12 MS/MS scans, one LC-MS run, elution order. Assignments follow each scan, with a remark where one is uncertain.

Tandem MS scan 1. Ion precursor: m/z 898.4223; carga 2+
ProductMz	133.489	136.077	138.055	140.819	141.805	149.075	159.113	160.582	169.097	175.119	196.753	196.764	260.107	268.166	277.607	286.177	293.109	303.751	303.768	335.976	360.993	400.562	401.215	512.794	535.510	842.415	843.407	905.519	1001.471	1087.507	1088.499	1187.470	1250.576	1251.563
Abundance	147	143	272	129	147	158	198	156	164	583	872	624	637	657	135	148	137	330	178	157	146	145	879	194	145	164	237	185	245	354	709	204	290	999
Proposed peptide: VSVMQYSGTGQQQ[+0.9840]PER - less likely or VSVMQYSGTGQ[+0.9840]QQPER - less likely or VSVMQYSGTGQQ[+0.9840]QPER - less likely
The fragments leave the site open.
Precursor neutral mass: 1794.830 Da
Assignments (best match): y1 +R at 175.119 | y3 +PE at 401.215 | y9 at 1001.471 | y10 +S at 1088.499 | y11 +Y at 1251.563 | b3 +VSV at 286.177 | b2-18 at 169.097 | b3-18 at 268.166 | a2 at 159.113 | internal-MQ at 260.107 | Y immonium at 136.077

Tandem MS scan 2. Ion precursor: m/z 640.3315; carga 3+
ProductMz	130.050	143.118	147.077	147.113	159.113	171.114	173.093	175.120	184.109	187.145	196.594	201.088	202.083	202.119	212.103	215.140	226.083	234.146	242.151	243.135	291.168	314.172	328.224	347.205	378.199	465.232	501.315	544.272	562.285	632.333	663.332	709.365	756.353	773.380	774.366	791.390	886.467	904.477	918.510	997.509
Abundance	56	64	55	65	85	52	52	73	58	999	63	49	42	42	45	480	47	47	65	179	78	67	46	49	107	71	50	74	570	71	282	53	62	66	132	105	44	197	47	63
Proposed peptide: TLLEAEN[+0.9840]SRLQTPSSGSK - highly likely
Cleavages seen: 11 of 17 | Precursor neutral mass: 1917.973 Da
Assignments: y1 +K at 147.113 | y2 +S at 234.146 | y3 +G at 291.168 | y4 +S at 378.199 | y5 +S at 465.232 | y6 +P at 562.285 | y7 +T at 663.332 | y8 +Q at 791.390 | y9 +L at 904.477 | b2 +TL at 215.140 | b3 +L at 328.224 | y6-18 at 544.272 | y8-18 at 773.380 | y8-17 at 774.366 | y9-18 at 886.467 | a2 at 187.145 | internal-EA-28 at 173.093 | internal-EA at 201.088 | internal-LQ at 242.151 | internal-LE at 243.135 | internal-LEA at 314.172

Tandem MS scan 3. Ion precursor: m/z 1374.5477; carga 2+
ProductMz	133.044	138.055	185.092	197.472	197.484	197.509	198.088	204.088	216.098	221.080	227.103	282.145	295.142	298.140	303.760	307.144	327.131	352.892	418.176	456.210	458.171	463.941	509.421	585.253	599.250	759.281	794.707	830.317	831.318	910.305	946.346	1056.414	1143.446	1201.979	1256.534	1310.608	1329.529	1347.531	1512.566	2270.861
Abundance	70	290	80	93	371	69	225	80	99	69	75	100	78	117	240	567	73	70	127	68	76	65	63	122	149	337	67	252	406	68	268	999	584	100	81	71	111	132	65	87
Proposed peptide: GGTEPPSSSEMDDNSLSPEAC[+57.0215]YEC[+57.0215]K at M+1 - highly likely
Cleavages seen: 9 of 24 | Precursor neutral mass: 2747.081 Da (M+1 peak)
Assignments: y2 +C[+57.0215]K at 307.144 | y4 +YE at 599.250 | y5 +C[+57.0215] at 759.281 | y6 +A at 830.317 | y8 +PE at 1056.414 | y9 +S at 1143.446 | y10 +L at 1256.534 | y21^2 at 1201.979 | b3 +GGT at 216.098 | y3-18 at 418.176 | b3-18 at 198.088 | b4-18 at 327.131 | internal-PS at 185.092 | internal-EP at 227.103 | internal-PPS at 282.145 | internal-PEA at 298.140 | internal-PPSSS at 456.210 | internal-PEAC[+57.0215] at 458.171 | internal-PPSSSE at 585.253 | C(cam) immonium at 133.044 | y6 iso1 at 831.318

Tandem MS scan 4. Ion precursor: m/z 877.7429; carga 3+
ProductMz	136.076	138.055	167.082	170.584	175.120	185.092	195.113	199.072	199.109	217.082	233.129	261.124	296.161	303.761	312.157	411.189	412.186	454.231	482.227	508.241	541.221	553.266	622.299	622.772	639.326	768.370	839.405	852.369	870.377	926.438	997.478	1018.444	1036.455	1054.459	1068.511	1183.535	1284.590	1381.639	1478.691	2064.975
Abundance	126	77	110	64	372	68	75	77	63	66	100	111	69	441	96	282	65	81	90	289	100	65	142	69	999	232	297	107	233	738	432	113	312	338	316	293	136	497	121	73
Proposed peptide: ESIAAC[+57.0215]HTPSPPPTDAASAEPYGFR at M+2 - almost certain
Cleavages seen: 14 of 24 | Precursor neutral mass: 2630.207 Da (M+2 peak)
Assignments: y1 +R at 175.120 | y5 at 639.326 | y6 +E at 768.370 | y7 +A at 839.405 | y8 +S at 926.438 | y9 +A at 997.478 | y10 +A at 1068.511 | y11 +D at 1183.535 | y12 +T at 1284.590 | y13 +P at 1381.639 | y14 +P at 1478.691 | b2 +ES at 217.082 | b8 at 870.377 | b10 +PS at 1054.459 | y5-17 at 622.299 | b2-18 at 199.072 | b3-18 at 312.157 | b5-18 at 454.231 | b8-18 at 852.369 | b10-18 at 1036.455 | internal-PS-18 at 167.082 | internal-PS at 185.092 | internal-PP at 195.113 | internal-TP at 199.109 | internal-PY-28 at 233.129 | internal-PY at 261.124 | internal-PPT at 296.161 | internal-PPTD at 411.189 | internal-PPTDA at 482.227 | internal-PPPTD at 508.241 | internal-PPTDAA at 553.266 | Y immonium at 136.076

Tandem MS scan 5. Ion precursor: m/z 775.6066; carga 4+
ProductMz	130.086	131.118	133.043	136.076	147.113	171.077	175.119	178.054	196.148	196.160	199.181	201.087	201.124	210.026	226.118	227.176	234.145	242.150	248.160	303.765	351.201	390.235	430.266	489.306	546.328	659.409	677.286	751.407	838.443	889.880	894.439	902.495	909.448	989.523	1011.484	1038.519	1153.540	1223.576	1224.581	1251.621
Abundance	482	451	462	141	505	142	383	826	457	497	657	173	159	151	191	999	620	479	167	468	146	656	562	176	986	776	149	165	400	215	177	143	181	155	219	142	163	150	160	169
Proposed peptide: SGNC[+57.0215]YLDVRPRGDN[+0.9840]GDTAC[+57.0215]SNEIGVGVSK at M+1 - more likely than not or SGN[+0.9840]C[+57.0215]YLDVRPRGDNGDTAC[+57.0215]SNEIGVGVSK at M+1 - less likely
Precursor neutral mass: 3098.397 Da (M+1 peak)
Assignments (best match): y1 +K at 147.113 | y2 +S at 234.145 | y4 +GV at 390.235 | y5 +V at 489.306 | y6 +G at 546.328 | y7 +I at 659.409 | y9 +NE at 902.495 | y10 +S at 989.523 | y1-17 at 130.086 | C(cam) immonium at 133.043 | Y immonium at 136.076

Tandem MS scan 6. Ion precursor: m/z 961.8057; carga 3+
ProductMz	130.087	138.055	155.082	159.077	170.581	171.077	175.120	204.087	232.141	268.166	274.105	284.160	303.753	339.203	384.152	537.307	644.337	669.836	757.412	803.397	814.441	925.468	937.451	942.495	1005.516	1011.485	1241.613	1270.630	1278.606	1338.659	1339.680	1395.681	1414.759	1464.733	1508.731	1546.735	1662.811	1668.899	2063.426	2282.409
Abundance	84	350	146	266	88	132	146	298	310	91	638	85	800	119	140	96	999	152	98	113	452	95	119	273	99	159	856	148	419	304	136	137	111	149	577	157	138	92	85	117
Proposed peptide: TGDAGPLGERGPP[+15.9949]GPP[+15.9949]GPP[+15.9949]GEQGLP[+15.9949]GLEGR - more likely than not
Precursor neutral mass: 2882.395 Da
Assignments: y1 +R at 175.120 | y2 +G at 232.141 | y6 at 644.337 | y7 +L at 757.412 | y8 +G at 814.441 | y9 +Q at 942.495 | y12 +P[+15.9949]GE at 1241.613 | y13 +P at 1338.659 | y13^2 at 669.836 | y14 +G at 1395.681 | y15 +P[+15.9949] at 1508.731 | y16^2 +P at 803.397 | y17 +G at 1662.811 | b2 +TG at 159.077 | b3 +D at 274.105 | b11 at 1011.485 | b14 +PP[+15.9949]G at 1278.606 | y9-17 at 925.468 | b5-18 at 384.152 | internal-GP at 155.082 | internal-P[+15.9949]G at 171.077 | internal-GPL at 268.166 | internal-GLP[+15.9949] at 284.160 | internal-AGPL at 339.203

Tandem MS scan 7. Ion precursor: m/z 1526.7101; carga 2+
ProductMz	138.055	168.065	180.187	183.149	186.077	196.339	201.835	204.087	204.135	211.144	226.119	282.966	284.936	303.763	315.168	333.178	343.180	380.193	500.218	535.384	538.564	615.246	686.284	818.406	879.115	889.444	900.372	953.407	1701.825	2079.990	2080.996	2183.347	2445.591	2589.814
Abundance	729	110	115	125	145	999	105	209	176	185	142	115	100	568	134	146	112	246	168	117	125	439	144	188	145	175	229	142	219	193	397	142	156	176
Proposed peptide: SPTPIC[+57.0215]EDAPGPQPLAEGSQ[+0.9840]EAGWELEGK at M+1 - more likely than not or SPTPIC[+57.0215]EDAPGPQPLAEGSQEAGWELEGK at M+2 - less likely
The extra dalton could be deamidation or an isotope peak.
Precursor neutral mass: 3051.406 Da (M+1 peak)
Assignments (best match): y2 +GK at 204.135 | y3 +E at 333.178 | y7 at 818.406 | y8 +A at 889.444 | y20 at 2080.996 | b8 at 900.372 | y3-18 at 315.168 | b9-18 at 953.407 | internal-APG at 226.119 | internal-PGPQ at 380.193 | internal-PIC[+57.0215]E at 500.218 | internal-PIC[+57.0215]ED at 615.246 | internal-PIC[+57.0215]EDA at 686.284

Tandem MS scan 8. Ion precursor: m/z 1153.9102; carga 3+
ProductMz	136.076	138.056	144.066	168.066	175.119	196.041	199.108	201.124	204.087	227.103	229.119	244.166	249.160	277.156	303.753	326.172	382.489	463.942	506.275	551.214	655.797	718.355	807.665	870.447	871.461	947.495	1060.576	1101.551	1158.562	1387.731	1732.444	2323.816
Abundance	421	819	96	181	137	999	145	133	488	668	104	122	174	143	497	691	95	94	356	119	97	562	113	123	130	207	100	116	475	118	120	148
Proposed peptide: YLPEVMGDGLANQINNPEVEVDITKPDMTVR at M+2 - about even
Precursor neutral mass: 3458.709 Da (M+2 peak)
Assignments: y1 +R at 175.119 | y4 +MTV at 506.275 | y6 +PD at 718.355 | y8 +TK at 947.495 | y9 +I at 1060.576 | b2 +YL at 277.156 | a2 at 249.160 | internal-PEV at 326.172 | Y immonium at 136.076

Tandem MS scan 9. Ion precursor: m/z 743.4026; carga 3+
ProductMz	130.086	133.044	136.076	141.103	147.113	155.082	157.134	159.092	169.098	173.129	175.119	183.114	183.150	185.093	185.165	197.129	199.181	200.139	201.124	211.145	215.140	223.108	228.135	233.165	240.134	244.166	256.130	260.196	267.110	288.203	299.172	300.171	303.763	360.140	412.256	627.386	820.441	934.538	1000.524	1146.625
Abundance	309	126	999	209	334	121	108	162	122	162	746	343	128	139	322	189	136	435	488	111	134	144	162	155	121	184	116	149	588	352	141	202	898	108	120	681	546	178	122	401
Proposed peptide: HEIVQTLLM[+15.9949]PDGHIPLEIR at M+1 - more likely than not or HEIVQ[+0.9840]TLLM[+15.9949]PDGHIPLEIR - less likely
The extra dalton could be deamidation or an isotope peak.
Precursor neutral mass: 2227.186 Da (M+1 peak)
Assignments (best match): y1 +R at 175.119 | y2 +I at 288.203 | y5 +PLE at 627.386 | y10 at 1146.625 | b2 +HE at 267.110 | b4^2 +IV at 240.134 | b8 at 934.538

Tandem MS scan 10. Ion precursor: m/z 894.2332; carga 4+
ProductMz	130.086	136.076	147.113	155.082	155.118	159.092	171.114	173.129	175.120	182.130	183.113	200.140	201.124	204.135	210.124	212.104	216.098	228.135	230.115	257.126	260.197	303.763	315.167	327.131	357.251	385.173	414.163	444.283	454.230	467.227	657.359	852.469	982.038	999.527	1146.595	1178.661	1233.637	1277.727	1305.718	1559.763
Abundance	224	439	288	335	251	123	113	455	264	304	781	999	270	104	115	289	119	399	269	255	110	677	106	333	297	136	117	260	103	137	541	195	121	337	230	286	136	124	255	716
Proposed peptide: SLEEALSQTAGITQQAIVAQNAAVQAVNAHANILK at M+1 - less likely or SLEEALSQTAGITQQAIVAQN[+0.9840]AAVQAVNAHANILK - less likely
The extra dalton could be deamidation or an isotope peak.
Precursor neutral mass: 3572.904 Da (M+1 peak)
Assignments (best match): y1 +K at 147.113 | y2 +L at 260.197 | y11 at 1178.661 | y12 +V at 1277.727 | b2 +SL at 201.124 | y1-17 at 130.086 | b2-18 at 183.113 | a2 at 173.129 | internal-TAG-18 at 212.104 | internal-TAG at 230.115 | internal-NAA at 257.126

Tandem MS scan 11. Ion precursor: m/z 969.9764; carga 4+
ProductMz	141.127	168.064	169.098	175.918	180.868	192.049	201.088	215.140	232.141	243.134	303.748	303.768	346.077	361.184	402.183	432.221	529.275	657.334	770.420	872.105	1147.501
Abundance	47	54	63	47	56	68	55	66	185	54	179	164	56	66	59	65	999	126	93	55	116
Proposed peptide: ELLSRLEELENLVSSLREQC[+57.0215]TTGAGC[+57.0215]C[+57.0215]LQPAEGR at M+1 - about even
Precursor neutral mass: 3875.876 Da (M+1 peak)
Assignments: y2 +GR at 232.141 | y3 +E at 361.184 | y4 +A at 432.221 | y5 +P at 529.275 | y6 +Q at 657.334 | y7 +L at 770.420 | y10 +GC[+57.0215]C[+57.0215] at 1147.501 | b2 +EL at 243.134 | a2 at 215.140 | internal-PA at 169.098 | internal-AE at 201.088 | internal-C[+57.0215]LQ at 402.183

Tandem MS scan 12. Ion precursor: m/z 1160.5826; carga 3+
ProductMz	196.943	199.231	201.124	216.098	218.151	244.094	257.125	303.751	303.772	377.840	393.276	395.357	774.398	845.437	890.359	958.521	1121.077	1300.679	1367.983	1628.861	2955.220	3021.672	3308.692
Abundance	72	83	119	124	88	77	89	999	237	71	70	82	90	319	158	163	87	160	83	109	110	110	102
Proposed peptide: QQSSSQNFSEDTVVSILNTINEVIAENLEAAK at M+1 - about even
Precursor neutral mass: 3478.726 Da (M+1 peak)
Assignments: y2 +AK at 218.151 | y7 at 774.398 | y8 +A at 845.437 | y9 +I at 958.521 | y12 +NEV at 1300.679 | y15 +NTI at 1628.861 | b2 +QQ at 257.125 | y2-17 at 201.124 | b8-17 at 890.359

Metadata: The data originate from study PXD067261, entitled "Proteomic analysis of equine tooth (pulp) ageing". The biological source of the sample is Equus caballus. Sample conditions: material: dental pulp of cheek tooth; extract: guanidine hydrochloride extract. Protease: trypsin. What were the spectra measured on? Q Exactive HF.